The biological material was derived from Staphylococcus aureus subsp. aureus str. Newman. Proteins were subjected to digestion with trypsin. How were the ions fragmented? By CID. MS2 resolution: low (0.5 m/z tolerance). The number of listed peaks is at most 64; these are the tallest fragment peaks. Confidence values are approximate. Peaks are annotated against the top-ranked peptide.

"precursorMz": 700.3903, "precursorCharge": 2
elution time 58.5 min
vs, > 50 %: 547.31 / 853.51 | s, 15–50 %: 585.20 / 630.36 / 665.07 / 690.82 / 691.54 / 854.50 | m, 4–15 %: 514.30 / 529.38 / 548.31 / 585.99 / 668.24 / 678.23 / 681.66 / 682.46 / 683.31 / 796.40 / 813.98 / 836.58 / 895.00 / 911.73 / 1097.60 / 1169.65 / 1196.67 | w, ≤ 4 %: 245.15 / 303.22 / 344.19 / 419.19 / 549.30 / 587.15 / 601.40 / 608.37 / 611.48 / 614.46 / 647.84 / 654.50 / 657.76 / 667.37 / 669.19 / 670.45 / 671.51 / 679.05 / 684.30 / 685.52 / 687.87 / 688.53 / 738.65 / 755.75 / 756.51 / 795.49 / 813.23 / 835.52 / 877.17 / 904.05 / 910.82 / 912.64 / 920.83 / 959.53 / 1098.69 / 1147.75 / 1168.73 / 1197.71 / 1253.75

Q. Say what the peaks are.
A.
ion	m/z
y3+	303.22
y5-H2O+	529.38
y5+	547.31
y5+ iso1	548.31
prec-H2O++	691.54
b8-H2O+	835.52
b8+	853.51
b8+ iso1	854.50
b10+	1097.60
b10+ iso1	1098.69
b11+	1196.67
b11+ iso1	1197.71
b12+	1253.75

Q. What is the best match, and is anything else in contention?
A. RPSVQIGDPFVGK (99%)

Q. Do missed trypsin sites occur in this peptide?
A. No missed sites.

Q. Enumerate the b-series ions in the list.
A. b8, b10, b11 and b12.